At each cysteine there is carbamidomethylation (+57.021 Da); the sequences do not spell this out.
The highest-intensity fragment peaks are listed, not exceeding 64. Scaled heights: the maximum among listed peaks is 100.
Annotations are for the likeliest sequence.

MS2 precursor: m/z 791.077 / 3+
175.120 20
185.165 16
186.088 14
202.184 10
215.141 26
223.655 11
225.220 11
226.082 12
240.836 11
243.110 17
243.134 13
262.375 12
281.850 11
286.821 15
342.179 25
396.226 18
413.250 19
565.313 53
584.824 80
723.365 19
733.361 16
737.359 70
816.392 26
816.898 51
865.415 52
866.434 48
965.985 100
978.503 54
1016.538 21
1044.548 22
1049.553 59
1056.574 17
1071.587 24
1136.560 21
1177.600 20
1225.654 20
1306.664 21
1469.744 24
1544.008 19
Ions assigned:
- y16^2+, 965.99
- y6, 737.36
- y9, 1049.55
- y8, 978.50
- y4, 565.31
- y7, 865.42
- y13^2+ 13C, 816.90
- y13^2+, 816.39
- b4, 342.18
- y20^2+, 1136.56
- y10, 1177.60
- y1, 175.12
- GQG internal, 243.11
- GQ internal, 186.09
Best match: VGQGVSLVYYQQALQGDFKDR [very high]
Modified residues: none | Calculated mass: 2370.1968 Da | Matched intensity: 53% | Backbone bonds with an ion: 11 of 20 | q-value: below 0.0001

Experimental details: Sample origin: Mus musculus. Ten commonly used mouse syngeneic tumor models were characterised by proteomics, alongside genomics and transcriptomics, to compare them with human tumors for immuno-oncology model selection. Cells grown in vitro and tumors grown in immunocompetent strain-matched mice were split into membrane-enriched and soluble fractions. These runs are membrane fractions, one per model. Sample details: strain: F9; tumor type: teratocarcinoma; extract: membrane-enriched fraction. The digest was prepared with trypsin. Instrument: Q Exactive (fragmentation by HCD).